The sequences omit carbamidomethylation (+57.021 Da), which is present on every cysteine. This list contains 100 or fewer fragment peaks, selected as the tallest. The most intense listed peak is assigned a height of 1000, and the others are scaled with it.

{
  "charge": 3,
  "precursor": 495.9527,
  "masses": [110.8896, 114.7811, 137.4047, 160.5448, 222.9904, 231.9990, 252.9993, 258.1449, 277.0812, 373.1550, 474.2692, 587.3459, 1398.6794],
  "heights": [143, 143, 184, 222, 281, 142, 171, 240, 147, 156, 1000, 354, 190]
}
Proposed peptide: SAVIGMIGAVLGIER
Chance of being right: 0.60
Close rivals: other - 0.40
Measured neutral mass: 1484.836 Da
Fragment annotation: 258.1449 b3 | 474.2692 y4 | 587.3459 y5

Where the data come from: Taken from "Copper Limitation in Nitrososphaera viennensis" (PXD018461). The sample under study is from Nitrososphaera viennensis EN76. Conditions of this sample: strain: EN76; material: cells; treatment: copper limitation (TETA chelator); time: 13 days; extract: TRIzol protein extract. Protease used: trypsin. Instrument | Q Exactive Plus. Peaks come from MaxQuant's processed lists, in which most multiply charged fragments are given as 1+.